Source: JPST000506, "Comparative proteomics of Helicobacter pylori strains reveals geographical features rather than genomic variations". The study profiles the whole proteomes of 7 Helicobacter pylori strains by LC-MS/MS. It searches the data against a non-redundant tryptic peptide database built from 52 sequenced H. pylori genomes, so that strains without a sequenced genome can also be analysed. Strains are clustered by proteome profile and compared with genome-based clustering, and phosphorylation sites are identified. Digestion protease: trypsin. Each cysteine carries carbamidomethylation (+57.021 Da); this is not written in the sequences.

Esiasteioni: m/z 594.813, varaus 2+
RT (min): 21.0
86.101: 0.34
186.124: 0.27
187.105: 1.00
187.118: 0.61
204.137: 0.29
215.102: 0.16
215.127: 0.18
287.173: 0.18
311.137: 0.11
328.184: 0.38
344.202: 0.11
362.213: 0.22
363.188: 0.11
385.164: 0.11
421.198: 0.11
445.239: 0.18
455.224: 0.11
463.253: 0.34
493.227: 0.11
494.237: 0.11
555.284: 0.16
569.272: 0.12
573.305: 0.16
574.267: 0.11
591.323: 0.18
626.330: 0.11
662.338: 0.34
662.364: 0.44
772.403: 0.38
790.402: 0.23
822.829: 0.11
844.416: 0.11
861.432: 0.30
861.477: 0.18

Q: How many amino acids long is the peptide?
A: 12 residues.

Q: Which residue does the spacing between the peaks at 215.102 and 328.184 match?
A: Difference 113.082, in line with leucine or isoleucine (L/I) (residue mass 113.084).

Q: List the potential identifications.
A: DVIAQAQTGTGK (prob. 0.99)

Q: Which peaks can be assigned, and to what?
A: y2 (204.137), y5 (463.253), y7 (662.338), y8 (790.402), y9 (861.432), b2 (215.102), b3 (328.184), y2-H2O (186.124), y3-H2O (287.173), y5-H2O (445.239), y6-H2O (573.305), y8-H2O (772.403), y9-NH3 (844.416), a2 (187.105)